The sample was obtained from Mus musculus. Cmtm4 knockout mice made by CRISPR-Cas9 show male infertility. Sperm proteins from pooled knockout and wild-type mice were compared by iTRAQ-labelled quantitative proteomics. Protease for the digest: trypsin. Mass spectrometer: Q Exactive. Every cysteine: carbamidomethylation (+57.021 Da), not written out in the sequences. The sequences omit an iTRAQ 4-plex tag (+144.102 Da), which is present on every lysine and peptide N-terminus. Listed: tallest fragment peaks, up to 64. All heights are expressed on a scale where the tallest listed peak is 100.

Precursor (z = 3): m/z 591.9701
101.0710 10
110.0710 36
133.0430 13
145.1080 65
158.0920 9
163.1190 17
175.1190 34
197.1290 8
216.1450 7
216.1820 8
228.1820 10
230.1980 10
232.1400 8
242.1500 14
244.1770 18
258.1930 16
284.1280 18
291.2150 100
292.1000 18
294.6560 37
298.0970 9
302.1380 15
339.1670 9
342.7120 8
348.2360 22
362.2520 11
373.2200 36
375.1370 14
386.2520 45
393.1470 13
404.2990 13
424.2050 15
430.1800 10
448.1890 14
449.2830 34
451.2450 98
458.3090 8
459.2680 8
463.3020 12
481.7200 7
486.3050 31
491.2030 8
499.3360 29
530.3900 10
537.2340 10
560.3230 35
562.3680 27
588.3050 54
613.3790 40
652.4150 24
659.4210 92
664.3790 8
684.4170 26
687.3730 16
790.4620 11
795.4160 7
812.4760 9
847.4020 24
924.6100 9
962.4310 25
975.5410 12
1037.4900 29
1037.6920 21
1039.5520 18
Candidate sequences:
1) LQINAQN[Deamidated]CVHCK (99%)
PTMs: deamidation on N7; Molecular formula: C68[13C]6H124N22[15N]2O22S2; Monoisotopic mass: 1772.8905 Da; Matched intensity: 49%; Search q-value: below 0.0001; Protein: Electron transfer flavoprotein-ubiquinone oxidoreductase, mitochondrial (Etfdh, Q921G7); Protein positions: 578-589; Species: Mus musculus; Order not fixed by the main ion series: none
Marked peaks: 291.2150 = y1+, 451.2450 = y2+, 588.3050 = y3+, 294.6560 = y3++, 687.3730 = y4+, 847.4020 = y5+, 424.2050 = y5++, 962.4310 = y6+, 481.7200 = y6++, 258.1930 = b1+, 386.2520 = b2+, 499.3360 = b3+, 613.3790 = b4+, 684.4170 = b5+, 812.4760 = b6+, 537.2340 = y7-NH3++, 230.1980 = a1+, 242.1500 = int QI, 298.0970 = int HC, 101.0710 = imm(Q), 110.0710 = imm(H), 133.0430 = imm(C(cam)), 145.1080 = cleaved tag